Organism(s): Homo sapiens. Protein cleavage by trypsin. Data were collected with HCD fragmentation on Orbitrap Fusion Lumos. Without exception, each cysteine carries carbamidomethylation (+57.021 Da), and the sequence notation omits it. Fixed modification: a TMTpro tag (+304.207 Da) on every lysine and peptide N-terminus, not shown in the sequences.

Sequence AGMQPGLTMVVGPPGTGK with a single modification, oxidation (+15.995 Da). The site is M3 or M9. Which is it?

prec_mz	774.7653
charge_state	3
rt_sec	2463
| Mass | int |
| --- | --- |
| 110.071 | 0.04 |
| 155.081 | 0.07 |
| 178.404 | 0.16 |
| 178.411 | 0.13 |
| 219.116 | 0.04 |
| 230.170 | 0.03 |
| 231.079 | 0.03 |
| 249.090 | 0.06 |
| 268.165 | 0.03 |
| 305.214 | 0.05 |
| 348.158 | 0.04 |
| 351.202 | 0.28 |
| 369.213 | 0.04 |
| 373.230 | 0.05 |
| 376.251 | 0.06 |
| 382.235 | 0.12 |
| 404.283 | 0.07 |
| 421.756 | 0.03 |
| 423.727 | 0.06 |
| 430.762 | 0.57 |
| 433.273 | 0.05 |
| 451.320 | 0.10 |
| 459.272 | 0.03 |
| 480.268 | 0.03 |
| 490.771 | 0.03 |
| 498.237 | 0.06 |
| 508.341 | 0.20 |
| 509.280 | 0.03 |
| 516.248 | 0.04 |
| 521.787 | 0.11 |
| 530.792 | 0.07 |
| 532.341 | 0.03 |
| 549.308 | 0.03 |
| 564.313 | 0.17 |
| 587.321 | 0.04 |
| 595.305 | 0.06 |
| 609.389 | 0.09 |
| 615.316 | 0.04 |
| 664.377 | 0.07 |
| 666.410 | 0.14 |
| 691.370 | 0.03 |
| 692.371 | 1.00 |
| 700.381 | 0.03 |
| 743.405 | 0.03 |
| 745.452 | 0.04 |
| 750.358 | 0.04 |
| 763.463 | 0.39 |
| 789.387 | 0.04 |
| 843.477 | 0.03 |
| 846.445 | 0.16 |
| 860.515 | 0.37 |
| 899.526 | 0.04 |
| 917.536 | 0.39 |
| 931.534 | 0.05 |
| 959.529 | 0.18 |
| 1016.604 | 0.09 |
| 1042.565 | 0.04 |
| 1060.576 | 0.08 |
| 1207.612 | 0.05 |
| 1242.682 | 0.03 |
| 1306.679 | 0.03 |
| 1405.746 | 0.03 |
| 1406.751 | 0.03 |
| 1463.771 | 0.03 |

With the modification at M9, the peptide reads AGMQPGLTM(+15.99)VVGPPGTGK. Take b3 at 564.313, b4 at 692.371 and b7 at 959.529: this evidence fits M9 and not M3.

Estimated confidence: very high
Marked peaks:
  155.081 internal PG
  231.079 internal TM(+15.99)-H2O
  249.090 internal TM(+15.99)
  268.165 internal PGL
  305.214 cleaved tag
  348.158 internal TM(+15.99)V
  351.202 internal VGPP
  369.213 internal PGLT
  373.230 y5-H2O^2
  376.251 b1
  382.235 y5^2
  421.756 y6-H2O^2
  430.762 y6^2
  433.273 b2
  451.320 y1
  459.272 y7^2
  508.341 y2
  516.248 internal PGLTM(+15.99)
  564.313 b3
  609.389 y3
  615.316 internal PGLTM(+15.99)V
  664.377 a4
  666.410 y4
  692.371 b4
  745.452 y5-H2O
  763.463 y5
  846.445 b6
  860.515 y6
  899.526 y7-H2O
  917.536 y7
  931.534 a7
  959.529 b7
  1016.604 y8
  1042.565 b8-H2O
  1060.576 b8
  1207.612 b9
  1242.682 b10-CH4SO
  1306.679 b10
  1405.746 b11
  1406.751 b11 isotope